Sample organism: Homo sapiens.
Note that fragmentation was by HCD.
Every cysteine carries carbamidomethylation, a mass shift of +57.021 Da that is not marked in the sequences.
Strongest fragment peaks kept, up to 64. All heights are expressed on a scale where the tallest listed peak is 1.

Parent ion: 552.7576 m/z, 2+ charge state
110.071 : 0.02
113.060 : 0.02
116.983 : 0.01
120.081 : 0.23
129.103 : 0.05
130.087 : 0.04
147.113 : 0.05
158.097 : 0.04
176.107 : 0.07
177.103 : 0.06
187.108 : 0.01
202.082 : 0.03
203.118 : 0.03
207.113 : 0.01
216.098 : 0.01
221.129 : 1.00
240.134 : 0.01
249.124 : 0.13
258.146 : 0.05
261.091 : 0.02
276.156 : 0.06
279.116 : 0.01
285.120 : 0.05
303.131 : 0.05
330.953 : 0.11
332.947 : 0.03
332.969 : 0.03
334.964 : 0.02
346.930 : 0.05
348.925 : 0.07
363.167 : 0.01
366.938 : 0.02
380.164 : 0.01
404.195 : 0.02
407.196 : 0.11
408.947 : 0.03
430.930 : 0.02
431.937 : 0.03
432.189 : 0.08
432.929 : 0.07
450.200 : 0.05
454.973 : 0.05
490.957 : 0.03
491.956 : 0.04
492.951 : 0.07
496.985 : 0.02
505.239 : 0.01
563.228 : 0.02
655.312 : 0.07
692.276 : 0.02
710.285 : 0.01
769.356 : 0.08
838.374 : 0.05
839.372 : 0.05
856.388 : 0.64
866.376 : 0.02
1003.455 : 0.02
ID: TFSNTFMEK (0.99)
Molecular formula: C49H73N11O16S
Precursor mass error: +4.4 ppm
Protein match: E3 ubiquitin-protein ligase TRIM69 (TRIM69, Q86WT6)
Position in protein: 467-475
Organism: Homo sapiens
Measured neutral mass: 1103.501 Da
Residues the ladder does not order: T5-F6
Peak assignments: F immonium at 120.081, y1-H2O at 129.103, y1-NH3 at 130.087, y1 at 147.113, internal-SN at 202.082, internal-NT at 216.098, a2 at 221.129, b2 at 249.124, y2-H2O at 258.146, internal-ME at 261.091, y2 at 276.156, internal-FM at 279.116, internal-SNT-H2O at 285.120, internal-SNT at 303.131, internal-NTF at 363.167, internal-TFM at 380.164, y3 at 407.196, b4-H2O at 432.189, b4 at 450.200, y5 at 655.312, y6 at 769.356, y7-H2O at 838.374, y7-H2O isotope at 839.372, y7 at 856.388, y8 at 1003.455